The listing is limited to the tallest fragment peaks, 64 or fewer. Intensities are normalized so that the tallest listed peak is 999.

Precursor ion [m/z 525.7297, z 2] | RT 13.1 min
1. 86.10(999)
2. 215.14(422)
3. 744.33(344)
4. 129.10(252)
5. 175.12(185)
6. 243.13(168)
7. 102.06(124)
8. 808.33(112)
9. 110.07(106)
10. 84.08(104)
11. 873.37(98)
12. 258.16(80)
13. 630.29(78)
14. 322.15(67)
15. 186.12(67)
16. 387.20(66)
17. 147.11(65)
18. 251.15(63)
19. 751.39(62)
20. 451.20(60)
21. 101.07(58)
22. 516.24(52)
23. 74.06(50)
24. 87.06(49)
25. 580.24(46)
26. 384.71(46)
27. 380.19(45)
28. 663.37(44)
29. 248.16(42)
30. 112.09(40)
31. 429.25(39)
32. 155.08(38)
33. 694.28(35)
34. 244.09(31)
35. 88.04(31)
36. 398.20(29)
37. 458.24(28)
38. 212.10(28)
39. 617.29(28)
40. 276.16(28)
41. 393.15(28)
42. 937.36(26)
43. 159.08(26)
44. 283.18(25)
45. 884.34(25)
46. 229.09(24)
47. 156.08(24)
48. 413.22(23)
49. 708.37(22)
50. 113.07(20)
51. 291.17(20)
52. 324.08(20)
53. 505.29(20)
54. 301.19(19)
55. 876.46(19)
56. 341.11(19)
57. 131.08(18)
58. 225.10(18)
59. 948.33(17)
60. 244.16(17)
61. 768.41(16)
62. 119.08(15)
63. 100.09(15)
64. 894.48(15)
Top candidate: LENNEEM[+15.9949]R (confidence 99%)
Chemical formula: C40H67N13O18S
Theoretical neutral mass: 1049.4448 Da
Share of listed intensity explained: 65%
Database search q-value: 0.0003
Measured neutral mass: 1049.445 Da
Order not shown by the fragments: none
Peaks accounted for: 86.10 (immonium L/I); 215.14 (a2); 744.33 (y6-CH4SO); 175.12 (y1); 243.13 (b2); 102.06 (immonium E); 808.33 (y6); 873.37 (y7-CH4SO); 258.16 (y2-CH4SO); 630.29 (y5-CH4SO); 322.15 (y2); 387.20 (y3-CH4SO); 451.20 (y3); 516.24 (y4-CH4SO); 87.06 (immonium N); 580.24 (y4); 112.09 (immonium R-NH3); 694.28 (y5); 244.09 (internal EN); 937.36 (y7); 229.09 (internal NN)

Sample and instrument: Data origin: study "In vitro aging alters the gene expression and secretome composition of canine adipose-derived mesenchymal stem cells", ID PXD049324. The sample was prepared from Canis lupus familiaris. The study asks how in vitro aging (serial passaging) of canine adipose-derived mesenchymal stem cells changes their gene expression and secretome. Conditioned serum-free medium was collected from cells of six donors at passages 3 and 6 and analysed by LC-MS/MS proteomics. Sample details: strain: adipose-derived mesenchymal stem cells; material: secretome (conditioned culture medium); health: healthy donor; medium: serum-free DMEM low glucose, 48 h; extract: TCA/deoxycholate protein precipitation, trypsin digest. Digestion protease: trypsin. The experiment used Q Exactive Plus as its mass spectrometer.